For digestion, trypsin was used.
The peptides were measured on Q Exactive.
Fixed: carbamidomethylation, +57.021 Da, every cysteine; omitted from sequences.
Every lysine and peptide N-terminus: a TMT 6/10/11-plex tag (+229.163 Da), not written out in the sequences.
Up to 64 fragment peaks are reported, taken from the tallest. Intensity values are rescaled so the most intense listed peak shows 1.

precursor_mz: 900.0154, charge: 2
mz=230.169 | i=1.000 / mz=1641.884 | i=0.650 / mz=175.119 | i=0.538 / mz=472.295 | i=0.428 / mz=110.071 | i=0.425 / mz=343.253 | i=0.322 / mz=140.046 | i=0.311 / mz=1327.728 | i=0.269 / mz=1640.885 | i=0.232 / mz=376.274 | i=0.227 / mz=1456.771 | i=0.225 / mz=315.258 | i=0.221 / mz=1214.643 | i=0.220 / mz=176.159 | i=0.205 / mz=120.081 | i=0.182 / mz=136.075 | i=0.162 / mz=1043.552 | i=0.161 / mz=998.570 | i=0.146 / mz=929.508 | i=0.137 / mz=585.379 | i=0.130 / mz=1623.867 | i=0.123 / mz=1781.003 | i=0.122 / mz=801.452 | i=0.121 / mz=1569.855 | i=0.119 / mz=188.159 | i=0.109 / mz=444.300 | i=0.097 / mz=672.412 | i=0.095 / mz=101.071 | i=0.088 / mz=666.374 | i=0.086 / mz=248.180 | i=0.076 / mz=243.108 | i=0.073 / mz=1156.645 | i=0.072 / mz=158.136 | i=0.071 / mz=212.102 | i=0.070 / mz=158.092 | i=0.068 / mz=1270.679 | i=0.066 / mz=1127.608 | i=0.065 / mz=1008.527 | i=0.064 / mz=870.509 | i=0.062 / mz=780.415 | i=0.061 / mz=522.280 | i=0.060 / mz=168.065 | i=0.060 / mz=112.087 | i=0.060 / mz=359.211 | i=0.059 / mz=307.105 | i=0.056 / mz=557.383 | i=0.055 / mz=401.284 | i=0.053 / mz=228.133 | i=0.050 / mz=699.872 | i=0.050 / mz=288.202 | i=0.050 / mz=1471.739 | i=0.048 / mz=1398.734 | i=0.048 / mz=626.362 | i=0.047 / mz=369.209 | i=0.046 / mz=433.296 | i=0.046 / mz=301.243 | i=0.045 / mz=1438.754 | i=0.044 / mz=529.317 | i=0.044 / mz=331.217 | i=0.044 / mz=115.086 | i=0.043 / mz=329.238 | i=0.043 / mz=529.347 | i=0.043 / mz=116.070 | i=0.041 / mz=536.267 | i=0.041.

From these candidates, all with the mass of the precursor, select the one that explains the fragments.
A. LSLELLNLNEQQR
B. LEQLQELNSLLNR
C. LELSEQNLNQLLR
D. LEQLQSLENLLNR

C

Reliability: very high
Peak assignments:
m/z 230.169: whole tag
m/z 175.119: y1
m/z 472.295: b2
m/z 343.253: b1
m/z 1327.728: y11
m/z 1456.771: y12
m/z 315.258: a1
m/z 1214.643: y10
m/z 1043.552: b7
m/z 998.570: y8
m/z 929.508: b6
m/z 585.379: b3
m/z 801.452: b5
m/z 444.300: a2
m/z 672.412: b4
m/z 101.071: Q immonium
m/z 243.108: int QN
m/z 1156.645: b8
m/z 158.092: y1-17
m/z 1270.679: b9
m/z 1127.608: y9
m/z 870.509: y7
m/z 112.087: R-17 immonium
m/z 557.383: a3
m/z 401.284: y3
m/z 228.133: int NL
m/z 288.202: y2
m/z 1398.734: b10
m/z 626.362: y5-17
m/z 1438.754: y12-18
m/z 529.347: y4